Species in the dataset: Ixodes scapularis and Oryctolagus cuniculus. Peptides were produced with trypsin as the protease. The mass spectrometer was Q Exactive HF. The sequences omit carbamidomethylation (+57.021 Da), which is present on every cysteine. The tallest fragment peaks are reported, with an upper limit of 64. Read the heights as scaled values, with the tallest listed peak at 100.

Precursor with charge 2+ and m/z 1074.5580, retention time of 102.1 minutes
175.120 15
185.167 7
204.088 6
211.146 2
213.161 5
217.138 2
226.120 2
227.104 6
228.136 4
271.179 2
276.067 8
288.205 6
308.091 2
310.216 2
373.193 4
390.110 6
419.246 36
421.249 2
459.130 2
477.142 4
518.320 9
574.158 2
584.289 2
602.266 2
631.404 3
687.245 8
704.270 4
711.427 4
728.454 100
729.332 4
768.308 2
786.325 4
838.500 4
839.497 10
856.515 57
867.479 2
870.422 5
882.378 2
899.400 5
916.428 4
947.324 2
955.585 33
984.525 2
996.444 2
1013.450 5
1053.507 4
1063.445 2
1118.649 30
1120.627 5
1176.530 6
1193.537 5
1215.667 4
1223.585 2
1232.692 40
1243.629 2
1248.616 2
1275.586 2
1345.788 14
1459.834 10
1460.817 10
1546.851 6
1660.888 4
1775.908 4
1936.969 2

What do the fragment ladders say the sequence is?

The neutral mass is 2147.101 Da for the 2+ precursor at m/z 1074.5580.

y ladder, read from the C-terminal end, beginning with water plus a proton (19.018):
y1 175.120: +156.102 = R
y2 288.205: +113.085 = L/I
y3 419.246: +131.041 = M
y4 518.320: +99.074 = V
y5 631.404: +113.084 = L/I
y6 728.454: +97.050 = P
y7 856.515: +128.061 = Q
y8 955.585: +99.070 = V
y9 1118.649: +163.064 = Y
y10 1232.692: +114.043 = N
y11 1345.788: +113.096 = L/I
y12 1459.834: +114.046 = N
y13 1546.851: +87.017 = S
y14 1660.888: +114.037 = N
y15 1775.908: +115.020 = D
Final y -> MH+: 372.20 = unidentified residues

In the b series, reading runs from the N-terminus and begins at a proton (1.007):
b2 213.161: +212.154 = a gap that may be L/I + V (this step gives no order)
b3 373.193: +160.032 = C(+57.02)
b5 602.266: +229.073 = a gap that may be D + N (this step gives no order)
b 916.428: +314.162 = a gap that may be K + W (this step gives no order)
b 1193.537: +277.109 = a gap that may be N + Y (this step gives no order)

Reading, N- to C-terminus: [212.154 Da]CDNSNLNYVQPLVMLR (unresolved stretches are given as masses). Any L could be I.

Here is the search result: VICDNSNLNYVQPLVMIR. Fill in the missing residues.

212.154 = VI (calculated 212.152)
The whole peptide comes to 2147.087 Da, against 2147.101 measured.

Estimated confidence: firm
Peak labels: 728.454 -> y6; 856.515 -> y7; 1232.692 -> y10; 419.246 -> y3; 955.585 -> y8; 1118.649 -> y9; 175.120 -> y1; 1345.788 -> y11; 1459.834 -> y12; 839.497 -> y7-17; 518.320 -> y4; 276.067 -> CD internal; 185.167 -> a2; 1546.851 -> y13; 288.205 -> y2; 390.110 -> CDN internal; 1193.537 -> b10; 213.161 -> b2; 1013.450 -> b9-17; 899.400 -> b8-17; 711.427 -> y6-17; 1775.908 -> y15; 1660.888 -> y14; 228.136 -> NL internal; 916.428 -> b8; 373.193 -> b3; 1215.667 -> y10-17; 477.142 -> CDNS internal; 631.404 -> y5; 310.216 -> PLV internal; 211.146 -> PL internal; 271.179 -> y2-17; 1275.586 -> b11-17; 602.266 -> b5; 226.120 -> QP internal